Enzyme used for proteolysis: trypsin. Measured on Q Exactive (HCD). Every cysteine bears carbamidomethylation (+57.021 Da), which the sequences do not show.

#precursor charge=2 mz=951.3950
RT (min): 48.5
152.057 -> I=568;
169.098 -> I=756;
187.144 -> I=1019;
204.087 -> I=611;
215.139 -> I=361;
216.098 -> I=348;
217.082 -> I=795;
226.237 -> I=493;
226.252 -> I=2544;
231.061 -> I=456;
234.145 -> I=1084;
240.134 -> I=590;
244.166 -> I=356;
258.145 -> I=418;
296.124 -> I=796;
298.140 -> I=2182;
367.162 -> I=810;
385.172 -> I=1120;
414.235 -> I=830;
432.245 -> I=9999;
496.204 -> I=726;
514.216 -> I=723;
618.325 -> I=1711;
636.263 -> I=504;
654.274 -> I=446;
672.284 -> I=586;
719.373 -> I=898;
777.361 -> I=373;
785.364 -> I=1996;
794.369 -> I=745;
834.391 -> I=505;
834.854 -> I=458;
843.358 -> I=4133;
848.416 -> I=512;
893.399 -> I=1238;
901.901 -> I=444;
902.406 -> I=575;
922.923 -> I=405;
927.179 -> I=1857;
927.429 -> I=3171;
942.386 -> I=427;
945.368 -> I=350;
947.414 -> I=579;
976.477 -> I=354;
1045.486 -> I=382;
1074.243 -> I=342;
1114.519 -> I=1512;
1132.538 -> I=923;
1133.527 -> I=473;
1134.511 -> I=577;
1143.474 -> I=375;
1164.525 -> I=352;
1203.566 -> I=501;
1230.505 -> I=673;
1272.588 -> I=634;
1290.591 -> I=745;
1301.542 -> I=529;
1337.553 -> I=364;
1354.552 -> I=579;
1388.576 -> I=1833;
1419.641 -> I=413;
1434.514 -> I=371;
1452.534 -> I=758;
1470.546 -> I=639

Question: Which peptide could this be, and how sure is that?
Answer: ESPAESASS(ph)QETWPTSK
Est. probability: 0.95

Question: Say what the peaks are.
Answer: 432.245 -> y4; 843.358 -> y15(2+); 298.140 -> int. PAE; 1388.576 -> y12; 618.325 -> y5; 385.172 -> b4; 234.145 -> y2; 1132.538 -> y10-H3PO4; 719.373 -> y6; 414.235 -> y4-H2O; 367.162 -> b4-H2O; 296.124 -> b3-H2O; 217.082 -> b2; 1452.534 -> b13-H2O; 169.098 -> int. PA; 794.369 -> y15-H3PO4(2+); 1290.591 -> y12-H3PO4; 496.204 -> b5-H2O; 514.216 -> b5; 1230.505 -> y10; 1470.546 -> b13; 672.284 -> b7; 902.406 -> precursor-H3PO4(2+); 1301.542 -> y11; 848.416 -> y7; 1203.566 -> y11-H3PO4; 654.274 -> b7-H2O; 942.386 -> precursor-H2O(2+); 1419.641 -> y13-H3PO4; 1143.474 -> y9; 976.477 -> y8

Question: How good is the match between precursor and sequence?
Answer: Calculated m/z: 951.3937; error: +1.4 ppm.

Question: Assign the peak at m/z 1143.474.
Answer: You are looking at y9 at m/z 1143.474, which corresponds to the last 9 residues (SQETWPTSK), charge 1+.

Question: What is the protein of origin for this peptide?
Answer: Protein OBERON 1 (OBE1, Q9S736), residues 43 to 59 (shared; other genes: 3).